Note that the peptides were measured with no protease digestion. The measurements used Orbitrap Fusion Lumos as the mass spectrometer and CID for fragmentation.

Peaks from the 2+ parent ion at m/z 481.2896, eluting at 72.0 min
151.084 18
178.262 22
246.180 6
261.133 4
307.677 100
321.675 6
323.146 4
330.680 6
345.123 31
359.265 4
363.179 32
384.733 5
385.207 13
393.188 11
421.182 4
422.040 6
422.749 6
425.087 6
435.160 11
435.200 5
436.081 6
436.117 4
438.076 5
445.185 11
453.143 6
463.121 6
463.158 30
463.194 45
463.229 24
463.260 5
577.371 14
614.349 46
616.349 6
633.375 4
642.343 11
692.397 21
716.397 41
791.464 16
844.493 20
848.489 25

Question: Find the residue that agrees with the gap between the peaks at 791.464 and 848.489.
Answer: It works out to 57.025, which fits glycine (G) (residue mass 57.021).

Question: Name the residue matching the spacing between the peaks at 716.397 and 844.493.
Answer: That is a gap of 128.096, so it matches lysine (K) (residue mass 128.095).

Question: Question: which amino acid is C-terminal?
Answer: V (valine).

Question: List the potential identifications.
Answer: IGVDFALKV, firm, 99%

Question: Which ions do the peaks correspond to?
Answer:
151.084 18 unassigned
178.262 22 unassigned
246.180 6 y2
261.133 4 unassigned
307.677 100 unassigned
321.675 6 unassigned
323.146 4 unassigned
330.680 6 unassigned
345.123 31 unassigned
359.265 4 y3
363.179 32 unassigned
384.733 5 unassigned
385.207 13 b4
393.188 11 unassigned
421.182 4 unassigned
422.040 6 unassigned
422.749 6 b8 2+
425.087 6 unassigned
435.160 11 unassigned
435.200 5 unassigned
436.081 6 unassigned
436.117 4 unassigned
438.076 5 unassigned
445.185 11 unassigned
453.143 6 unassigned
463.121 6 unassigned
463.158 30 unassigned
463.194 45 unassigned
463.229 24 unassigned
463.260 5 unassigned
577.371 14 y5
614.349 46 unassigned
616.349 6 unassigned
633.375 4 unassigned
642.343 11 unassigned
692.397 21 y6
716.397 41 b7
791.464 16 y7
844.493 20 b8
848.489 25 y8

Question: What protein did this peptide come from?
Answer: Ras-related protein Rab-32 (RAB32, Q13637), residues 58 to 66 (other genes whose proteins hold it: 1).

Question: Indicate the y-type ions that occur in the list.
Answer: y2, y3, y5, y6, y7 and y8.

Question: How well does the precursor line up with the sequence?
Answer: From the calculated m/z, 481.2895, an error of +0.2 ppm follows.

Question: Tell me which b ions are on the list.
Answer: b4, b7 and b8.